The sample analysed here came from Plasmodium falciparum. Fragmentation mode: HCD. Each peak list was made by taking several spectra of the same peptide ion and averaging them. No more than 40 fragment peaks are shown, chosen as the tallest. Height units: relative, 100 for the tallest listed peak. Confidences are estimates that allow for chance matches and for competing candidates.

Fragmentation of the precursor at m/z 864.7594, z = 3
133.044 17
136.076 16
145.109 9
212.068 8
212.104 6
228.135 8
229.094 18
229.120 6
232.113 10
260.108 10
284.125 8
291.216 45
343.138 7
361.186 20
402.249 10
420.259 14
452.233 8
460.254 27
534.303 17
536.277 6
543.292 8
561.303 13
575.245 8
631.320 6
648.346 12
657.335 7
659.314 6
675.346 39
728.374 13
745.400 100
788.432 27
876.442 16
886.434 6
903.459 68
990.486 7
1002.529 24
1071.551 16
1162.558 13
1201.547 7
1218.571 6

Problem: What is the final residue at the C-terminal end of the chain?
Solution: Lysine, K.

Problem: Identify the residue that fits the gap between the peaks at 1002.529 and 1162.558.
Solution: Subtraction gives 160.029, which matches the residue mass of cysteine (C) with carbamidomethylation (160.031).

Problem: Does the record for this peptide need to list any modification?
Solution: Yes, the following: an iTRAQ 4-plex tag on the N-terminus, carbamidomethylation on C9 and an iTRAQ 4-plex tag on K20.

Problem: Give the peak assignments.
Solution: y(1) +K(+144.10) at 291.216, y(2) +E at 420.259, y(3) +N at 534.303, y(4) +N at 648.346, y(5) +P at 745.400, y(6) +M at 876.442, y(7) +N at 990.486, y(9) +NN at 1218.571, b(2) +(+144.10)-TD at 361.186, b(3) +V at 460.254, b(4) +T at 561.303, b(5) +N at 675.346, b(6) +L at 788.432, b(7) +D at 903.459, b(8) +V at 1002.529, b(9) +C(+57.02) at 1162.558, y(2)-H2O at 402.249, y(4)-NH3 at 631.320, y(5)-NH3 at 728.374, y(9)-NH3 at 1201.547, b(4)-H2O at 543.292, b(5)-H2O at 657.335, b(7)-NH3 at 886.434, internal-PN at 212.104, internal-NL at 228.135, internal-NN at 229.094, internal-LD at 229.120, internal-VC(+57.02)-CO at 232.113, internal-VC(+57.02) at 260.108, internal-NNN at 343.138, immonium C(cam) at 133.044, cleaved tag at 145.109

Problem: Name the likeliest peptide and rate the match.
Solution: (+144.10)-TDVTNLDVC(+57.02)VLNNNMPNNEK(+144.10)
Chance of being right: 0.99
Competing matches: none found

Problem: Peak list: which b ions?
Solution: b2, b3, b4, b5, b6, b7, b8 and b9.

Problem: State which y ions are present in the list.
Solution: y1, y2, y3, y4, y5, y6, y7 and y9.

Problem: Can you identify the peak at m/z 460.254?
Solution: That's b(3) at m/z 460.254, in other words the first 3 residues (TDV), charge 1+.